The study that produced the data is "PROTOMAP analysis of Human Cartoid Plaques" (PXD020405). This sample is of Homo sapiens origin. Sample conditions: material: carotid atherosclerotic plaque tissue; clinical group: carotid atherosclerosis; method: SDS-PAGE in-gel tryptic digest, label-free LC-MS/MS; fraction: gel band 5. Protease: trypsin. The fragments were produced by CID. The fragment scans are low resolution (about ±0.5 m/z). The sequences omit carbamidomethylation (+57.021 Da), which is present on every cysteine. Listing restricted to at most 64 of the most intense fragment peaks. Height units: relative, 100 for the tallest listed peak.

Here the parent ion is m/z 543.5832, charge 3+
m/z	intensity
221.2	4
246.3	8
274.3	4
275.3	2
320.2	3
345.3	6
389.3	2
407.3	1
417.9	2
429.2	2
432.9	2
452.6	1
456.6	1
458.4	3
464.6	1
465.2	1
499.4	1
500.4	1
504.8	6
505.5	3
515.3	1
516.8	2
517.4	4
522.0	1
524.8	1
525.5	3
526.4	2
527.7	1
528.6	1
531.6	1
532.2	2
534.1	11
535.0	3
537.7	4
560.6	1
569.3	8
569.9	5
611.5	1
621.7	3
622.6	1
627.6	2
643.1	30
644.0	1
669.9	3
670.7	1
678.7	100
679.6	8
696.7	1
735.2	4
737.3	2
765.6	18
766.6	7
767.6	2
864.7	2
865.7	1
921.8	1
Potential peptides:
1) CLAFECPE(+14.02)NYRR 0.45
2) CLAFECPENYR(+14.02)R 0.25
3) CLAFE(+14.02)CPENYRR 0.10
Localization is not certain.
Precursor neutral mass: 1627.728 Da
Peak assignments (top candidate):
504.8,y7^2
569.3,y8^2
643.1,y9^2
678.7,y10^2
735.2,y11^2
274.3,b2
345.3,b3
246.3,a2